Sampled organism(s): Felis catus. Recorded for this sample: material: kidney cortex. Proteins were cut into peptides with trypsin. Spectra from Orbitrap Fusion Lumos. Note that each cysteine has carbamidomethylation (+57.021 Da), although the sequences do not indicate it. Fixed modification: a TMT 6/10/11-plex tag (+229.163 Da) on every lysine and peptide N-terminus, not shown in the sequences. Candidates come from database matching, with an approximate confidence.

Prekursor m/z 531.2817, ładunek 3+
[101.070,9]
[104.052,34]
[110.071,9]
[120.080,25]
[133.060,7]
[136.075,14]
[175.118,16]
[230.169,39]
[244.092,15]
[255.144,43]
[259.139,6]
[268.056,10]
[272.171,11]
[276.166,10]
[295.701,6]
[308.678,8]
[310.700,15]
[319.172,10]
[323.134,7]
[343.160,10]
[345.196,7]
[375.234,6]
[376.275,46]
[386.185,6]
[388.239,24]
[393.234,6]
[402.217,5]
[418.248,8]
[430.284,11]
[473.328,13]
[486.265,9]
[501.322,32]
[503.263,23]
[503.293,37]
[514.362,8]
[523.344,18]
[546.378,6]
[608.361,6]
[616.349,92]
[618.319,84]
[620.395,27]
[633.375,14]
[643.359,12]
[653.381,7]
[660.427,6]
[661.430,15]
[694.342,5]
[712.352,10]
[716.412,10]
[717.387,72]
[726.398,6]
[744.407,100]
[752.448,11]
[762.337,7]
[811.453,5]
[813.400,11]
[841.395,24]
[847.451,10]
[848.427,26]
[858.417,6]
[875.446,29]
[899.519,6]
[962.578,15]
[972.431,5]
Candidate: GTLDQMVDQVTR
Confidence: near certain, 99%
Mods: only the fixed ones
Chemical formula: C63[13C]4H115N18[15N]O23S
Calculated mass: 1590.8238 Da
Backbone bonds with an ion: 10 of 11
Protein's organism: Felis catus
Precursor neutral mass: 1590.823 Da
Order taken from the database: G1-T2
Identified fragments: 101.070 immonium Q, 104.052 immonium M, 175.118 y1, 230.169 intact tag, 244.092 int. DQ, 259.139 y2-NH3, 276.166 y2, 343.160 int. VDQ, 375.234 y3, 388.239 b2, 473.328 a3, 486.265 y4-NH3, 501.322 b3, 503.293 y4, 616.349 b4, 618.319 y5, 716.412 a5, 717.387 y6, 726.398 b5-H2O, 744.407 b5, 847.451 a6, 848.427 y7, 858.417 b6-NH3, 875.446 b6